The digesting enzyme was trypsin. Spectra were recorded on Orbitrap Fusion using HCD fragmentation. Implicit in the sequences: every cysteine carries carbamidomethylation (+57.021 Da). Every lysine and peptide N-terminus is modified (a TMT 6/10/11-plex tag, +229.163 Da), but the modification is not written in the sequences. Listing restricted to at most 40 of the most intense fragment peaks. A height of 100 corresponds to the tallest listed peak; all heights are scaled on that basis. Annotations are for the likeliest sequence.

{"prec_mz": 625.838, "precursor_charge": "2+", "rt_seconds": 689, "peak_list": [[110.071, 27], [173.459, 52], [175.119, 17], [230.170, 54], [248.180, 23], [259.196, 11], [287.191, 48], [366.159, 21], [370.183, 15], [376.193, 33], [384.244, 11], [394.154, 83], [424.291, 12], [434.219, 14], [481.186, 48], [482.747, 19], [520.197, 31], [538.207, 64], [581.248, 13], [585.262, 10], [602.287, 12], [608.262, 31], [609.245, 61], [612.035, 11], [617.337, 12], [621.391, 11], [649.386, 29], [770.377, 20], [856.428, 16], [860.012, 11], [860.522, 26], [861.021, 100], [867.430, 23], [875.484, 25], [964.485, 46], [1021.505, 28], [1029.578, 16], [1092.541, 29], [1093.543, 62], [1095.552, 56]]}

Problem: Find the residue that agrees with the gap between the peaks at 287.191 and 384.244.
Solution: A residue mass of 97.053, that of proline (P), matches the observed gap of 97.053.

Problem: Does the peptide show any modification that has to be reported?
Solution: Modifications to report: none.

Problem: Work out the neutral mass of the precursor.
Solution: 1249.661 Da. Working: subtract the proton mass 1.00728 from the m/z, then multiply by 2.

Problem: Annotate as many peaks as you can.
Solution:
y1 +R	175.119
y4 +GGS	376.193
y6 +PE	602.287
y8 +PA	770.377
y9 +P	867.430
y9^2+	434.219
y10 +P	964.485
y10^2+	482.747
b1 +G	287.191
b2 +P	384.244
b5 +PPA	649.386
b7 +PE	875.484
y6-NH3	585.262
a1	259.196
a5	621.391
cleaved tag	230.170

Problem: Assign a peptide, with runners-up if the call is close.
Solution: GPPPAPEGGSR [confident]

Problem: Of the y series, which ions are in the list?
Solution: y1, y4, y6, y8, y9 and y10.

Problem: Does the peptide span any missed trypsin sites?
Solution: The peptide contains none.